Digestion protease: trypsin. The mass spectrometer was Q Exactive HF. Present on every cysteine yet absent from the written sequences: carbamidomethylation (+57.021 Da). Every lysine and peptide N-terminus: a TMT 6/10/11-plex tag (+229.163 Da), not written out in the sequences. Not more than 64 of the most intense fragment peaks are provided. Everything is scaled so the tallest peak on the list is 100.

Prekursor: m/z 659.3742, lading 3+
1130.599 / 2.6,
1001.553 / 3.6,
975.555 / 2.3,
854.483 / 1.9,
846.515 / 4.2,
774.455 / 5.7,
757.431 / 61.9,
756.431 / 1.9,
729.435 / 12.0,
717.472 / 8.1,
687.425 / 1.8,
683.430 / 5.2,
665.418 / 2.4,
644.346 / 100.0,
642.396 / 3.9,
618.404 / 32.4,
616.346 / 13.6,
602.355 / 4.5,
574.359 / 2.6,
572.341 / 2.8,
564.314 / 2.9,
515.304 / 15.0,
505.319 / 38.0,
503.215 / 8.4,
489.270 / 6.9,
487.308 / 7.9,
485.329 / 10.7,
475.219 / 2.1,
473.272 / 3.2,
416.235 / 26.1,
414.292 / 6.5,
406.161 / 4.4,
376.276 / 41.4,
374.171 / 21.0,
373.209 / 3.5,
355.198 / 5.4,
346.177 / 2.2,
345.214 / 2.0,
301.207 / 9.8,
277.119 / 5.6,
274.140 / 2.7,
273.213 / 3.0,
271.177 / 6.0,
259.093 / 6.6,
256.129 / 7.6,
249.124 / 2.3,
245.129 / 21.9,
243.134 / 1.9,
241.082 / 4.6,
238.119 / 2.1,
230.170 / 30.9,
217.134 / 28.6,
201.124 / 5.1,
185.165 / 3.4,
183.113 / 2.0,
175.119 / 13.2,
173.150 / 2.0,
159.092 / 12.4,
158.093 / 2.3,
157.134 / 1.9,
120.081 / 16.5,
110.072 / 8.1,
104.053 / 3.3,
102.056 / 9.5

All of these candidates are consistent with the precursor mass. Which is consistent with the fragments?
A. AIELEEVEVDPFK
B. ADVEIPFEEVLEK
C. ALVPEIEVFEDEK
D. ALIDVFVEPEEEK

Candidate B. The b and y ion matches total 3 for A, 14 for B, 4 for C and 5 for D.

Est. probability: 99%
Fragment ions: b4 (644.346), b5 (757.431), y1 (376.276), y2 (505.319), y3 (618.404), cleaved tag (230.170), int(PF-CO) (217.134), b2 (416.235), int(PF) (245.129), int(PFE) (374.171), Imm-F (120.081), b3 (515.304), a5 (729.435), b1 (301.207), Imm-E (102.056), int(PFEE) (503.215), y4 (717.472), a3 (487.308), int(EE) (259.093), int(FE) (277.119), int(EE-H2O) (241.082), int(FEE) (406.161), y5 (846.515), b7 (1001.553), a1 (273.213), b8 (1130.599), int(FE-CO) (249.124), y6 (975.555), int(EI) (243.134), b6 (854.483)